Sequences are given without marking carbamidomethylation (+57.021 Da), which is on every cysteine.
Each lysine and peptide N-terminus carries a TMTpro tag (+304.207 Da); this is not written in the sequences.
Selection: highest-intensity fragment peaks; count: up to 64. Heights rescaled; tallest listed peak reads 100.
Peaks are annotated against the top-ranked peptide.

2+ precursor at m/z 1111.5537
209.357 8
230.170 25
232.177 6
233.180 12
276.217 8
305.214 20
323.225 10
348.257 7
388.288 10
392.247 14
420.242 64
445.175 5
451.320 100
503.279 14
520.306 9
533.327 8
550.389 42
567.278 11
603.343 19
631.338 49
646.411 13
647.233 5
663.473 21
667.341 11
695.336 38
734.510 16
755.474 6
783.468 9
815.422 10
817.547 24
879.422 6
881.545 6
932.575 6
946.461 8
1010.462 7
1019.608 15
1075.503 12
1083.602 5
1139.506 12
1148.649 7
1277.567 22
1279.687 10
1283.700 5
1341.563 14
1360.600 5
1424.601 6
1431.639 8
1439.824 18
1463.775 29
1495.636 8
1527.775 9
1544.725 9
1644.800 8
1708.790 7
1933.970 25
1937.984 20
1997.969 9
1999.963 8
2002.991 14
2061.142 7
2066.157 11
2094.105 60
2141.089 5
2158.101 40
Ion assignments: y1 +K (451.320), y2 +V (550.389), y3 +L (663.473), y4 +A (734.510), y5 +M(ox) (881.545), y7 +SD (1083.602), y11 (1527.775), b1 +D (420.242), b2 +M(ox) (567.278), b3 +Q (695.336), b5 +PS (879.422), b6 +M (1010.462), b7 +E (1139.506), b9 +SD (1341.563), y5-64 (817.547), y6-64 (932.575), y7-64 (1019.608), y8-64 (1148.649), y9-64 (1279.687), y11-64 (1463.775), b2-64 (503.279), b3-64 (631.338), b5-64 (815.422), b6-64 (946.461), b7-64 (1075.503), b9-64 (1277.567), b10-64 (1424.601), b11-64 (1495.636), a1 (392.247), a3 (667.341), int. PSME (445.175), int. PSMESD (647.233), whole tag (305.214)
Best candidate: DM(ox)QPSMESDM(ox)ALVK - almost certain, 99%
Elemental formula: C80[13C]14H158N18[15N]4O32S3; Error: +0.1 ppm; Matched intensity: 60%; Bond coverage: 11 of 13; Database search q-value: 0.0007; Protein's organism: Homo sapiens; Precursor neutral mass: 2221.093 Da

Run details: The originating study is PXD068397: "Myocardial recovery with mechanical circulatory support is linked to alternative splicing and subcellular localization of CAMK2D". The sample was taken from Homo sapiens. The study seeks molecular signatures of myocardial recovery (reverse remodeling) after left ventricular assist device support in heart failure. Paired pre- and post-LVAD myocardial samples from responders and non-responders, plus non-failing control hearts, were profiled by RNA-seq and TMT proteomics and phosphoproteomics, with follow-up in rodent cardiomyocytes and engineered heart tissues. The protein sample was treated with trypsin for digestion. Data acquired on Q Exactive HF-X. Fragment peaks have been charge-reduced to 1+ wherever their charge could be determined.